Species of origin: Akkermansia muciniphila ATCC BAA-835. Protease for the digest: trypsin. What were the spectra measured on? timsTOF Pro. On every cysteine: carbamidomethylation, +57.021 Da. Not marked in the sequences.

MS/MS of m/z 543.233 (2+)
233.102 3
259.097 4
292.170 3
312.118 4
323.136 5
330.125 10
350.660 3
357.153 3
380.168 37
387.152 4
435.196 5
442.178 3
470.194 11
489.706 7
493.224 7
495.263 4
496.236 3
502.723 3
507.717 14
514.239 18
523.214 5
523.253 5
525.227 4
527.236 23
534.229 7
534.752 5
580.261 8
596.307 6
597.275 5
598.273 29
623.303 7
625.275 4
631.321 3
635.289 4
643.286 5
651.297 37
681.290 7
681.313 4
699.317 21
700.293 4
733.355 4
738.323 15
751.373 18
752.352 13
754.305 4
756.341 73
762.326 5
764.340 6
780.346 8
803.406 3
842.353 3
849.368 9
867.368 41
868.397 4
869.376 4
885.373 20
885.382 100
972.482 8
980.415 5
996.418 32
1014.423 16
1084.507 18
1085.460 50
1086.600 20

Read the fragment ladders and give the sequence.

A precursor at m/z 543.233 with charge 2+ means a neutral mass of 1084.451 Da.

y series | from C-terminus | start H2O + H+ (19.018):
y ion 380.168: +361.150 = a stretch of undetermined residues
y ion 527.236: +147.068 = F
y ion 598.273: +71.037 = A
y ion 699.317: +101.044 = T
y ion 756.341: +57.024 = G
y ion 885.382: +129.041 = E
y ion 1014.423: +129.041 = E
Subtract the last y ion from the whole peptide (MH+): 71.04 = A

b series, reading in from the N-terminus, initial value a proton (1.007):
b ion 330.125: +329.118 = a stretch of undetermined residues
b ion 387.152: +57.027 = G
b ion 980.415: +593.263 = a stretch of undetermined residues
Difference between MH+ less water and the last b ion: 87.03 = S

From b 980.415, y 380.168 and the neutral mass: 274.12 = perhaps H + H

These steps get as far as AEEGTAF<gap 274.12>S, leaving the gaps open.

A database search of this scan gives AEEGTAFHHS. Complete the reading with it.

HH accounts for the 274.12 gap (calc. 274.118).
The peptide's calculated mass is 1084.457 Da.

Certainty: 99%
Annotated peaks: {"312.118": "b3-H2O", "330.125": "b3", "380.168": "y3", "387.152": "b4", "470.194": "b5-H2O", "507.717": "y9++", "527.236": "y4", "534.229": "prec-H2O++", "580.261": "y5-H2O", "598.273": "y5", "681.313": "y6-H2O", "699.317": "y6", "738.323": "y7-H2O", "756.341": "y7", "867.368": "y8-H2O", "885.382": "y8", "980.415": "b9", "996.418": "y9-H2O", "1014.423": "y9", "1085.460": "prec"}